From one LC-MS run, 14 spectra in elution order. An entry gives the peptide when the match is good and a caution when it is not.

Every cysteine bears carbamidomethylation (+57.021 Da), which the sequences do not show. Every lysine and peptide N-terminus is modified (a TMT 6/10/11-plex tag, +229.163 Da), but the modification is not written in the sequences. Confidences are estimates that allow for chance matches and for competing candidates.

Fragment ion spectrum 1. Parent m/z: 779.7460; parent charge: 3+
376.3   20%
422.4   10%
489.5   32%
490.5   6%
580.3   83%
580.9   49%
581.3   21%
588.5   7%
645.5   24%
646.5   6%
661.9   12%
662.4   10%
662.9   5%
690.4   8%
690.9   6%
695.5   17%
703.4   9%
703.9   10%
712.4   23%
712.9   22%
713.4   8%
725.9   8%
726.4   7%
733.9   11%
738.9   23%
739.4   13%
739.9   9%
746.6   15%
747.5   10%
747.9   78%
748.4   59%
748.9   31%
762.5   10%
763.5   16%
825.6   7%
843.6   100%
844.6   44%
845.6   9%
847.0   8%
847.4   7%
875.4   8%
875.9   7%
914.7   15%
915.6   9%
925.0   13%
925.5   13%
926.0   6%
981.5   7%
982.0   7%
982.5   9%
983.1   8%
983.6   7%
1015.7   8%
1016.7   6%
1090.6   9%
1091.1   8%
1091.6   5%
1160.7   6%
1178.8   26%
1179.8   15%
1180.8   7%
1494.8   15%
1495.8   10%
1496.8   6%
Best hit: RGPECSQN(deam)YTAPTGVIK (confidence 90%); or RGPECSQ(deam)NYTAPTGVIK (confidence 10%)
The peaks do not settle the modification site.
Modified residues: deamidation on N8; Explained intensity: 59%; Precursor neutral mass: 2336.216 Da; Stretches of unproven order: R1-N8
Fragment assignments under the best match: y1 (376.3), y6++ (422.4), y2 (489.5), y2 13C (490.5), b8++ (580.3), y3 (588.5), y4 (645.5), y4 13C (646.5), b9++ (661.9), b10++ (712.4), b11-H2O++ (738.9), y5 (746.6), b11++ (747.9), y6-H2O (825.6), y6 (843.6), y6 13C (844.6), b13++ (847.0), b14++ (875.4), y7 (914.7), y7 13C (915.6), b15++ (925.0), b16++ (981.5), y8 (1015.7), y8 13C (1016.7), y9-H2O (1160.7), y9 (1178.8), y9 13C (1179.8), b11 (1494.8), b11 13C (1495.8)

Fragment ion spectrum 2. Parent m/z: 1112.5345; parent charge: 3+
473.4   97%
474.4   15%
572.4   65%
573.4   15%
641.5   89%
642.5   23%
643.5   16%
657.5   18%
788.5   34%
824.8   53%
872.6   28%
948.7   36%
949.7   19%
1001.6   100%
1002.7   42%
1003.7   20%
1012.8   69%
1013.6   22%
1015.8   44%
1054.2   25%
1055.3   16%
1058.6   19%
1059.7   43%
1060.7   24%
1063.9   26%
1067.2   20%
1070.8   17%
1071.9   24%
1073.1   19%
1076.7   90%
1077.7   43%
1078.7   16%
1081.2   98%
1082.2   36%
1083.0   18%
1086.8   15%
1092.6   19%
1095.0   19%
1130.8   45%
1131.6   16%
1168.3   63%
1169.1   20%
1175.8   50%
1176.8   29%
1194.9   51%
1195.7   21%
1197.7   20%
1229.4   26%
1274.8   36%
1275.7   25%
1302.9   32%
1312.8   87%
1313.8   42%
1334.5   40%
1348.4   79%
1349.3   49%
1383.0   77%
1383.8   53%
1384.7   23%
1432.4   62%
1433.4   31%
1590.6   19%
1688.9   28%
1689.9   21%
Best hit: INDATQEPVN(deam)CTN(deam)YTAHVQCFPAPK (confidence 60%); or INDATQEPVN(deam)CTNYTAHVQ(deam)CFPAPK (confidence 10%)
The peaks do not settle the modification site.
Precursor neutral mass: 3334.582 Da
Fragment assignments under the best match: y2 (473.4), y2 13C (474.4), b3 (572.4), b3 13C (573.4), y4 (641.5), y4 13C (642.5), y5 (788.5), y12++ (824.8), b6 (872.6), y6 (948.7), y6 13C (949.7), b7 (1001.6), b7 13C (1002.7), y15++ or b16++ (1012.8), y7-H2O (1058.6), y7 (1076.7), y7 13C (1077.7), b17++ (1081.2), b18++ (1130.8), y18++ (1168.3), y8 (1175.8), y8 13C (1176.8), b19++ (1194.9), b9 (1197.7), b20++ (1274.8), y9 or b10 (1312.8), b21++ (1348.4), y22++ (1383.0), y10 (1383.8), y10 13C (1384.7), b23++ (1432.4), b13 (1688.9), b13 13C (1689.9)

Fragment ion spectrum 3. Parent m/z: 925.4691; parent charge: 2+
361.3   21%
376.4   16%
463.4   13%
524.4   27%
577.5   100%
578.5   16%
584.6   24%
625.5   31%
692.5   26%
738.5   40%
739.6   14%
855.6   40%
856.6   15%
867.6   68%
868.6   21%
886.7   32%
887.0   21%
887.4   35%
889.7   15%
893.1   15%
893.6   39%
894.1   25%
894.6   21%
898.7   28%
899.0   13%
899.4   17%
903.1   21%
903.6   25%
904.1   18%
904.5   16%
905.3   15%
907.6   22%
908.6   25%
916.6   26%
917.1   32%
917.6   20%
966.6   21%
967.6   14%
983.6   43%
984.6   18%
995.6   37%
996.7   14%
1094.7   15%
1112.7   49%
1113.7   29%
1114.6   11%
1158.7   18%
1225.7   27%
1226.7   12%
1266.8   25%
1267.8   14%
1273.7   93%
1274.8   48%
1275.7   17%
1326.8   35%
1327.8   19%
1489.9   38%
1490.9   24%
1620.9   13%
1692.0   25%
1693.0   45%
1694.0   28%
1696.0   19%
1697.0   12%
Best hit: MYTLEQYN(deam)NSK (confidence 95%)
Modified residues: deamidation on N8; Explained intensity: 60%; Precursor neutral mass: 1848.924 Da; Stretches of unproven order: none
Fragment assignments: b1 (361.3), y1 (376.4), y2 (463.4), b2 (524.4), y3 (577.5), y3 13C (578.5), b3 (625.5), y4 (692.5), b4 (738.5), b4 13C (739.6), y5 (855.6), y5 13C (856.6), b5 (867.6), b5 13C (868.6), p-H2O++ (916.6), y6-NH3 (966.6), y6-NH3 13C (967.6), y6 (983.6), y6 13C (984.6), b6 (995.6), b6 13C (996.7), y7-H2O (1094.7), y7 (1112.7), y7 13C (1113.7), b7 (1158.7), y8 (1225.7), y8 13C (1226.7), b8 (1273.7), b8 13C (1274.8), y9 (1326.8), y9 13C (1327.8), y10 (1489.9), y10 13C (1490.9)

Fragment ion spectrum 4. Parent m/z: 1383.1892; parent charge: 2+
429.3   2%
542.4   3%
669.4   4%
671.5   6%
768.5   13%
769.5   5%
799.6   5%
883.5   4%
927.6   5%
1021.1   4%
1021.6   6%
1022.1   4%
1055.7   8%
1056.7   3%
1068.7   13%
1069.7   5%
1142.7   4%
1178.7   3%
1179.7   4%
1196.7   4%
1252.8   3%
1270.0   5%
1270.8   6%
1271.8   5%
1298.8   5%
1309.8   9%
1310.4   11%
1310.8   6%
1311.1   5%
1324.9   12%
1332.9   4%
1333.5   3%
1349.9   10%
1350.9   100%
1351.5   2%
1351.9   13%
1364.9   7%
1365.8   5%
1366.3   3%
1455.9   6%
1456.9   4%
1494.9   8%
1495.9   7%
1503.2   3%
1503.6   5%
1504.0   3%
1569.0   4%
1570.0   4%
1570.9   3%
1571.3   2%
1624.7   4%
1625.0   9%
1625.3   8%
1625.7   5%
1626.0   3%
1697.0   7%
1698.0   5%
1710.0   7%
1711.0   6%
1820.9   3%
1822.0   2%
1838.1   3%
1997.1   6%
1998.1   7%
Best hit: QAIEQQQSQGQLQGQDVFEAFR isolated at M+1 (confidence 95%)
Modified residues: only the fixed ones; Explained intensity: 44%; Precursor neutral mass: 2764.364 Da (M+1 peak); Stretches of unproven order: Q1-A2, G10-Q11, G14-Q15, F18-R22
Fragment assignments: b2 (429.3), b3 (542.4), y5 (669.4), b4 (671.5), y6 (768.5), y6 13C (769.5), b5 (799.6), y7 (883.5), b6 (927.6), b7 (1055.7), b7 13C (1056.7), y9 (1068.7), y9 13C (1069.7), b8 (1142.7), y10-H2O (1178.7), y10-NH3 (1179.7), y10 (1196.7), b9-H2O (1252.8), b9 (1270.8), b9 13C (1271.8), b10-H2O or y11 (1309.8), b11 (1455.9), b11 13C (1456.9), y13 (1494.9), y13 13C (1495.9), b12 (1569.0), b12 13C (1570.0), b13 (1697.0), b13 13C (1698.0), y15 (1710.0), y15 13C (1711.0), y16-NH3 (1820.9), y16-NH3 13C (1822.0), y16 (1838.1), b16 (1997.1), b16 13C (1998.1)

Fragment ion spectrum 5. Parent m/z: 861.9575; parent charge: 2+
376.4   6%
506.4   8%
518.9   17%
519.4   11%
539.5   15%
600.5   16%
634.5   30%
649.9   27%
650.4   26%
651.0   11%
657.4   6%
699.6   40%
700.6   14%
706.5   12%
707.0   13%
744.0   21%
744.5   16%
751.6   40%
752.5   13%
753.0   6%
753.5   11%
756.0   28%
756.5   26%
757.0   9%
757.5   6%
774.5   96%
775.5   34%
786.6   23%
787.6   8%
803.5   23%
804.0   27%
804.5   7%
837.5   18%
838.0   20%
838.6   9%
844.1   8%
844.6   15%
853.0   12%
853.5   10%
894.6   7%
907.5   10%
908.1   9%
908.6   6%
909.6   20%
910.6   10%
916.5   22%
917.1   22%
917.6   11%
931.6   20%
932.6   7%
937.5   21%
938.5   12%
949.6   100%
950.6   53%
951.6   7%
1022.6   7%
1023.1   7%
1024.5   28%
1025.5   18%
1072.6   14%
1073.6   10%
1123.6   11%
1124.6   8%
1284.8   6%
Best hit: LSAVVSYPNADSATV (confidence 80%)
Precursor neutral mass: 1721.900 Da
Fragment assignments: b4 (600.5), b5 (699.6), b5 13C (700.6), y8 (774.5), y8 13C (775.5), b6 (786.6), b6 13C (787.6), p-H2O++ (853.0), b7-H2O (931.6), y9 (937.5), y9 13C (938.5), b7 (949.6), b7 13C (950.6), y10 (1024.5), y10 13C (1025.5), y11 (1123.6), y11 13C (1124.6)

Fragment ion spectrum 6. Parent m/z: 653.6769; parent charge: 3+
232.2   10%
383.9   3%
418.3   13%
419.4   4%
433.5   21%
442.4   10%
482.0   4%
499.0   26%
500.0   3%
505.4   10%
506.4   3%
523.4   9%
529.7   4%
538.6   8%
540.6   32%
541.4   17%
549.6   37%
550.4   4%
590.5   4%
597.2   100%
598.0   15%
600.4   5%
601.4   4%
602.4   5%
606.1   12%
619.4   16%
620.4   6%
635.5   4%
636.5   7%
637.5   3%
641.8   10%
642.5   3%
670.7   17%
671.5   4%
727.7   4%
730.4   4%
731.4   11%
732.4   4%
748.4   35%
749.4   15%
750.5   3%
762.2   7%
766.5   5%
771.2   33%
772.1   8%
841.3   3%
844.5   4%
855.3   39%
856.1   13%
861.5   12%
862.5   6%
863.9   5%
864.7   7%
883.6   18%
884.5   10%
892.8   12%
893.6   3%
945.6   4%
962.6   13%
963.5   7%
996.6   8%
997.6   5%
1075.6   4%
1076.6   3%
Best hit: SAPDPSVITLENSWGR isolated at M+1 (confidence 99%)
Modified residues: only the fixed ones; Explained intensity: 77%; Precursor neutral mass: 1958.009 Da (M+1 peak); Stretches of unproven order: S1-D4, P5-V7
Fragment assignments: y2 (232.2), y3 (418.3), y3 13C (419.4), b7++ (442.4), y8++ (482.0), b8++ (499.0), y4 (505.4), y4 13C (506.4), y9++ (538.6), b9-H2O++ (540.6), b9++ (549.6), b10-H2O++ (597.2), b4 (600.4), y5-NH3 (602.4), b10++ (606.1), y5 (619.4), y5 13C (620.4), b11++ (670.7), y6-H2O (730.4), y6-NH3 (731.4), y6-NH3 13C (732.4), y6 (748.4), y6 13C (749.4), b6-H2O (766.5), b13++ (771.2), y7-NH3 (844.5), b14-H2O++ (855.3), y7 (861.5), y7 13C (862.5), b7 (883.6), b7 13C (884.5), b15++ (892.8), y8-NH3 (945.6), y8 (962.6), y8 13C (963.5), b8 (996.6), b8 13C (997.6), y9 (1075.6), y9 13C (1076.6)

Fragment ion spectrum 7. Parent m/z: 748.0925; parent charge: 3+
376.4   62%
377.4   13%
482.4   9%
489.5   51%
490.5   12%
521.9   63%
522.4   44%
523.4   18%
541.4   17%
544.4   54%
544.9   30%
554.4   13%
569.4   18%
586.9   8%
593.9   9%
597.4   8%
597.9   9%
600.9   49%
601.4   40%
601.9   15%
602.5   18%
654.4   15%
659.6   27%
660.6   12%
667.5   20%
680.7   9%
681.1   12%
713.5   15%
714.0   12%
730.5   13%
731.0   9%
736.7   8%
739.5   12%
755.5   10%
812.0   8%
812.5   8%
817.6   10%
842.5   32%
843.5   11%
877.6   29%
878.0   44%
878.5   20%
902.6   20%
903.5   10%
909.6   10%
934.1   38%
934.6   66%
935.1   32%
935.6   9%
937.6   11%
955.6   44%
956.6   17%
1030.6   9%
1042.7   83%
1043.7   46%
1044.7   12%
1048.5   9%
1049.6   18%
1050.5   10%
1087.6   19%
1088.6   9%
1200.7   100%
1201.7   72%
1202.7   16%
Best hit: N(deam)N(deam)VTEIQGIPGAASGLIK (confidence 90%)
Modified residues: deamidation on N1 and deamidation on N2; Explained intensity: 53%; Precursor neutral mass: 2241.256 Da; Stretches of unproven order: N1-V3, T4-I6, P10-A12, A13-S14
Fragment assignments: y1 (376.4), y1 13C (377.4), y2 (489.5), y2 13C (490.5), y9++ (521.9), b3-H2O (541.4), b9++ (600.9), y3 (602.5), y4 (659.6), y4 13C (660.6), b12++ (713.5), b15-H2O++ (812.0), y6 (817.6), y15++ (842.5), b16++ (877.6), b6 (902.6), b6 13C (903.5), b17++ (934.1), b7 (1030.6), y9 (1042.7), y9 13C (1043.7), b8 (1087.6), b8 13C (1088.6), b9 (1200.7), b9 13C (1201.7)

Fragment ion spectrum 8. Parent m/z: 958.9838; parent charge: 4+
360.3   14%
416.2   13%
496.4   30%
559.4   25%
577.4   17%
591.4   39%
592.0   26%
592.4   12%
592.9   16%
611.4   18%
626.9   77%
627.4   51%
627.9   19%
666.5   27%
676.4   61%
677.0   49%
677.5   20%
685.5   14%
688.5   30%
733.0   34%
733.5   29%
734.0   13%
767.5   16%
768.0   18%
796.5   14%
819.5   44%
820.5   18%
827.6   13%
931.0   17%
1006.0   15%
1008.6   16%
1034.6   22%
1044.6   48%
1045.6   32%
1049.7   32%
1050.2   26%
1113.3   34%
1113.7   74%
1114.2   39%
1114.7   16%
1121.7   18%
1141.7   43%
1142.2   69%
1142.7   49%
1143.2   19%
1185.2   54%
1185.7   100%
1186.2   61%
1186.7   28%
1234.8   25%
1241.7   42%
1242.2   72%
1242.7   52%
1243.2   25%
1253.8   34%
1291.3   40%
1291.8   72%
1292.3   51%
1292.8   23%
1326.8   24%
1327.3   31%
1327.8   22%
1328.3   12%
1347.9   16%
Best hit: VDDEMPQHAVLSGPN(deam)LFINNLNKTDN(deam)GTYR (confidence 40%); or VDDEMPQHAVLSGPNLFINNLN(deam)KTDN(deam)GTYR (confidence 20%); or VDDEMPQHAVLSGPNLFIN(deam)NLNKTDN(deam)GTYR (confidence 15%); or VDDEMPQHAVLSGPNLFINN(deam)LNKTDN(deam)GTYR (confidence 15%)
The peaks do not settle the modification site.
Precursor neutral mass: 3831.906 Da
Fragment assignments under the best match: a2 (416.2), y4 (496.4), b3 (559.4), b8++ (591.4), y5 (611.4), b9++ (626.9), b10++ (676.4), b4 (688.5), b11++ (733.0), b5 (819.5), b5 13C (820.5), y7 (827.6), b7 (1044.6), b7 13C (1045.6), y17++ (1113.3), y18++ (1141.7), y19++ (1185.2), y20++ (1241.7), y21++ (1291.3), y22++ (1326.8)

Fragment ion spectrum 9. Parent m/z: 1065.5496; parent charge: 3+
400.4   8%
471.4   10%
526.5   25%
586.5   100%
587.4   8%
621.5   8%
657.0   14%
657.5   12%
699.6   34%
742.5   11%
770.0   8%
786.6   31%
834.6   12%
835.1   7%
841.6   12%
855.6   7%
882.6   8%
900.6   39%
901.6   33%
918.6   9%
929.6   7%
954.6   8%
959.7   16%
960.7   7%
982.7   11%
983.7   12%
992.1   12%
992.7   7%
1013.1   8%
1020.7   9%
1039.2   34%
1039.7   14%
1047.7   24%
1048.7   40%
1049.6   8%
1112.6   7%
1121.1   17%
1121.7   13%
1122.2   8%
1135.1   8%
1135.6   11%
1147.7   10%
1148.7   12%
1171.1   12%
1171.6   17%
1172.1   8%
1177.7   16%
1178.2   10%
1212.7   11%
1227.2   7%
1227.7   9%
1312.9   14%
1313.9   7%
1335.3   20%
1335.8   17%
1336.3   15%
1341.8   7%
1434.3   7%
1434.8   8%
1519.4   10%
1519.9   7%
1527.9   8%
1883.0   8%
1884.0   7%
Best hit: VSWKPQGAPEEWEEEIVTN(deam)HTLR (confidence 98%)
Modified residues: deamidation on N19; Explained intensity: 33%; Precursor neutral mass: 3193.627 Da; Stretches of unproven order: V1-K4, P5-G7, P9-E10, T18-N19, H20-R23
Fragment assignments: y4 (526.5), b7++ (621.5), b8++ (657.0), y6 (742.5), b10++ (770.0), b11++ (834.6), y7 (841.6), b12-H2O++ (918.6), y8 (954.6), b4 (959.7), b4 13C (960.7), b13++ (992.1), b5-NH3 (1039.7), b14-H2O++ (1047.7), b15++ (1121.1), b16++ (1177.7), y10 (1212.7), b17++ (1227.2), b8 (1312.9), b8 13C (1313.9), b19++ (1335.3), y11 (1341.8), y12 (1527.9), y15 (1883.0), y15 13C (1884.0)

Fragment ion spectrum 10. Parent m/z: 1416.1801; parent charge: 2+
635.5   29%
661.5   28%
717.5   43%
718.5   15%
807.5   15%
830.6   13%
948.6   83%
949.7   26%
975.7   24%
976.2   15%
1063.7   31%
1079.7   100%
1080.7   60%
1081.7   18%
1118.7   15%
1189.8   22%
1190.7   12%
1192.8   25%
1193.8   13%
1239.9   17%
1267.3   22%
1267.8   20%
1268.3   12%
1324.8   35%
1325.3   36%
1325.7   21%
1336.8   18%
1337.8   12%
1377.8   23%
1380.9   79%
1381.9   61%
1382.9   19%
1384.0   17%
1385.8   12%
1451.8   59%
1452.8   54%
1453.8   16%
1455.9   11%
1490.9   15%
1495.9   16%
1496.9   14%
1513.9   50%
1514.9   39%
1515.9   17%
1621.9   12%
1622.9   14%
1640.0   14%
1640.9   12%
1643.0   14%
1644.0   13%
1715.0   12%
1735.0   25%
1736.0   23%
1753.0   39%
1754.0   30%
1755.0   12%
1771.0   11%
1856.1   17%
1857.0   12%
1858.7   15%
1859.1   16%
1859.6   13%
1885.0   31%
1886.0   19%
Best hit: TEAADLCQAFN(deam)STLPTMDQMK (confidence 90%)
Modified residues: deamidation on N11; Explained intensity: 51%; Precursor neutral mass: 2830.346 Da; Stretches of unproven order: T1-D5, C7-Q8, S12-T13, P15-D18, Q19-K21
Fragment assignments: y3 (635.5), b5 (717.5), b5 13C (718.5), b6 (830.6), y7 (1079.7), y7 13C (1080.7), b8 (1118.7), b9 (1189.8), b9 13C (1190.7), y8 (1192.8), y8 13C (1193.8), b10 (1336.8), b10 13C (1337.8), y10 (1380.9), y10 13C (1381.9), b11 (1451.8), b11 13C (1452.8), y11 (1495.9), y11 13C (1496.9), b13-H2O (1621.9), b13-NH3 (1622.9), b13 (1640.0), b13 13C (1640.9), y12 (1643.0), y12 13C (1644.0), b14-H2O (1735.0), b14 (1753.0), b14 13C (1754.0)

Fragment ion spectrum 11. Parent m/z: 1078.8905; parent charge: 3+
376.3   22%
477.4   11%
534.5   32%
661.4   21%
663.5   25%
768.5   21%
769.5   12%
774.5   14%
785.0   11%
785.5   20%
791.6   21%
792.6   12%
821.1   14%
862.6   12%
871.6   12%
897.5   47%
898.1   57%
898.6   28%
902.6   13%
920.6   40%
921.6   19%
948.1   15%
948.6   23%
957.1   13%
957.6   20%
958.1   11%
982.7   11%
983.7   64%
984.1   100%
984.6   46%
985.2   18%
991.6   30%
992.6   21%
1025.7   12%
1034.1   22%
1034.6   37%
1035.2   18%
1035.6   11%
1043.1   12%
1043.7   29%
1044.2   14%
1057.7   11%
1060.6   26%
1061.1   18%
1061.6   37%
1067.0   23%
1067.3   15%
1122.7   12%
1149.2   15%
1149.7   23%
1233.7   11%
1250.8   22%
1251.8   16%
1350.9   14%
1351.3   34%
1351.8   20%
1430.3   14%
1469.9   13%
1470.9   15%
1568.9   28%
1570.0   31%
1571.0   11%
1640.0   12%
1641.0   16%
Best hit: LN(deam)PN(deam)VTLDGDSLVATATATASAEQEGTK (confidence 80%)
Precursor neutral mass: 3233.650 Da
Fragment assignments: y1 (376.3), y2 (477.4), y3 (534.5), y11++ (661.4), y4 (663.5), y5-NH3 (774.5), y5 (791.6), y5 13C (792.6), b14++ (821.1), b15-H2O++ (862.6), b15++ (871.6), b16-H2O++ (898.1), y6-H2O (902.6), y6 (920.6), y6 13C (921.6), b17-H2O++ (948.6), b17++ (957.6), b7 (983.7), b18-H2O++ (984.1), y7 (991.6), y7 13C (992.6), b19-H2O++ (1034.6), b19++ (1043.7), y8-NH3 (1061.6), b21++ (1122.7), b22-H2O++ (1149.2), y9 (1149.7), y23++ or y10-NH3 (1233.7), y10 (1250.8), y10 13C (1251.8), b25++ (1351.3), b27++ (1430.3), b12 (1470.9), b13 (1570.0), b13 13C (1571.0), b14 (1641.0)

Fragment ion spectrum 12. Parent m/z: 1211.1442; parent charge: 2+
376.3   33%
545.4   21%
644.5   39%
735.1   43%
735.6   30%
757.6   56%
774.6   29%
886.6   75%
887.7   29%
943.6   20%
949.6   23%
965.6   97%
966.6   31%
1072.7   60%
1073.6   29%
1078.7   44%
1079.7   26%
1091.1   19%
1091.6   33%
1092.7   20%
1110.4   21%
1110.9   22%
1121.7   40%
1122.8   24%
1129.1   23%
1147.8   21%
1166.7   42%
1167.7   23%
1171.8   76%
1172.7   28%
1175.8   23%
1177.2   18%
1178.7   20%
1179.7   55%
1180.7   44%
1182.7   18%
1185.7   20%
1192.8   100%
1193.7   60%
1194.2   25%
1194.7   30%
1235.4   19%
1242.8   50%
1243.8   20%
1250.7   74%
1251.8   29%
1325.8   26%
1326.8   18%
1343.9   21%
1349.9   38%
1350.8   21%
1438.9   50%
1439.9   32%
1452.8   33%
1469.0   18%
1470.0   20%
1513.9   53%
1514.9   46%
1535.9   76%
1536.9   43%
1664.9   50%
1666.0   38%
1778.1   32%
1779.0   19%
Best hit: DVTVIEGEVATISCQVN(deam)K (confidence 75%); or DVTVIEGEVATISCQ(deam)VNK (confidence 15%)
The peaks do not settle the modification site.
Precursor neutral mass: 2420.274 Da
Fragment assignments under the best match: y1 (376.3), b3 (545.4), b4 (644.5), b5 (757.6), b6 (886.6), b6 13C (887.7), b7 (943.6), y6 (965.6), y6 13C (966.6), b8 (1072.7), b8 13C (1073.6), y7 (1078.7), y7 13C (1079.7), b9 (1171.8), b9 13C (1172.7), y8 (1179.7), y8 13C (1180.7), b10 (1242.8), b10 13C (1243.8), y9 (1250.7), y9 13C (1251.8), b11-H2O (1325.8), b11-H2O 13C (1326.8), b11 (1343.9), y10 (1349.9), y10 13C (1350.8), b12-H2O (1438.9), b12-H2O 13C (1439.9), y12 (1535.9), y12 13C (1536.9), y13 (1664.9), y13 13C (1666.0), y14 (1778.1), y14 13C (1779.0)

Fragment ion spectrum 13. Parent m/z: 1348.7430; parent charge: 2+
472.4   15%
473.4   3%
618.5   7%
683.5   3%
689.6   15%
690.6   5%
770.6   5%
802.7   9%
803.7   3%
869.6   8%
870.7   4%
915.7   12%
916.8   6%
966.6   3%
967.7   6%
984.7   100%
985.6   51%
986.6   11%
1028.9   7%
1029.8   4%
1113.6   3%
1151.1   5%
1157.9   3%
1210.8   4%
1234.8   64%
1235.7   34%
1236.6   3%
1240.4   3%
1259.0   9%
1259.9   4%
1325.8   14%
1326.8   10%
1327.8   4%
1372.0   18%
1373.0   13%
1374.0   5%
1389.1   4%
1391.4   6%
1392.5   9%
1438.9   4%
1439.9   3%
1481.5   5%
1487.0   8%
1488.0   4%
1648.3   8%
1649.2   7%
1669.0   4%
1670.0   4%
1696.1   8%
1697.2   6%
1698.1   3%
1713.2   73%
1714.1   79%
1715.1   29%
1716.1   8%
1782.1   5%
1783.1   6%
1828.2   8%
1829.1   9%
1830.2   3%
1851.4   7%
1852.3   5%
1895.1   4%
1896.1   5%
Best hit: LEPNSVDPEN(deam)ITEILIANQK (confidence 99%)
Modified residues: deamidation on N10; Explained intensity: 72%; Precursor neutral mass: 2695.471 Da; Stretches of unproven order: L1-E2, P3-N4, P8-E9, N18-K20
Fragment assignments: b2 (472.4), b2 13C (473.4), y3 (618.5), b4 (683.5), y4 (689.6), y4 13C (690.6), b5 (770.6), y5 (802.7), y5 13C (803.7), b6 (869.6), b6 13C (870.7), y6 (915.7), y6 13C (916.8), b7-H2O (966.6), b7-NH3 (967.7), b7 (984.7), b7 13C (985.6), y7 (1028.9), y7 13C (1029.8), y8 (1157.9), b9 (1210.8), y9 (1259.0), y9 13C (1259.9), b10 (1325.8), b10 13C (1326.8), y10 (1372.0), y10 13C (1373.0), b11 (1438.9), b11 13C (1439.9), y11 (1487.0), y11 13C (1488.0), b13 (1669.0), b13 13C (1670.0), y13-NH3 (1696.1), y13-NH3 13C (1697.2), y13 (1713.2), y13 13C (1714.1), b14 (1782.1), b14 13C (1783.1), y14 (1828.2), y14 13C (1829.1), b15 (1895.1), b15 13C (1896.1)

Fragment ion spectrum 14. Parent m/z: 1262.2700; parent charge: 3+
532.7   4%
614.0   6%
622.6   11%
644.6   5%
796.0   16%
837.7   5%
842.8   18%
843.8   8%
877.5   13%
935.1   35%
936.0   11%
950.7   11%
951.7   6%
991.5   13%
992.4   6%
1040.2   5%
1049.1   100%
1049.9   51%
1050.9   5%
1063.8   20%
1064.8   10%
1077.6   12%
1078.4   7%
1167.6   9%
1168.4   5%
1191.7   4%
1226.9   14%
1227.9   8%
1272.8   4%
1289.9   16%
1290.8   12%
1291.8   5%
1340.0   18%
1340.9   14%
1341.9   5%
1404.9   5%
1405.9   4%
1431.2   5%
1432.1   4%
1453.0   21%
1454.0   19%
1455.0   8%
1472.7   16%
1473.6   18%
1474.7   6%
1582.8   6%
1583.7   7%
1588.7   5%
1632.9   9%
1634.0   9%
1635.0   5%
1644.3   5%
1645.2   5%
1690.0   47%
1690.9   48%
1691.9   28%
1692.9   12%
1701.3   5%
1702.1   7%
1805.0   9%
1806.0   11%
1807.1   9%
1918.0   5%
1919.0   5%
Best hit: YNN(deam)N(deam)TLLYILHYDIDGPMNCTADTEINPLR (confidence 25%); or YN(deam)NN(deam)TLLYILHYDIDGPMNCTADTEINPLR (confidence 20%); or YN(deam)N(deam)NTLLYILHYDIDGPMNCTADTEINPLR (confidence 10%)
The peaks do not settle the modification site.
Precursor neutral mass: 3783.788 Da
Fragment assignments under the best match: b3 (622.6), y7 (842.8), y7 13C (843.8), b12++ (877.5), b13++ (935.1), b15-H2O++ (1040.2), b15++ (1049.1), b16++ (1077.6), b18++ (1191.7), y11-NH3 (1272.8), y11 (1289.9), y11 13C (1290.8), b29++ (1806.0)

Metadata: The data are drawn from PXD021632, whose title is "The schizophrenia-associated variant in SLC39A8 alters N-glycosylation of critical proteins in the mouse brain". The sample: organism: Mus musculus; material: cerebral cortex; time: adult; extract: N-glycopeptides (HILIC and multi-lectin enrichment, PNGase F deglycosylated); fraction: 8. The proteins had been digested by trypsin. The spectra come from Orbitrap Fusion Lumos, and fragmentation was by CID. Fragment masses are of low resolution, good to about 0.5 m/z.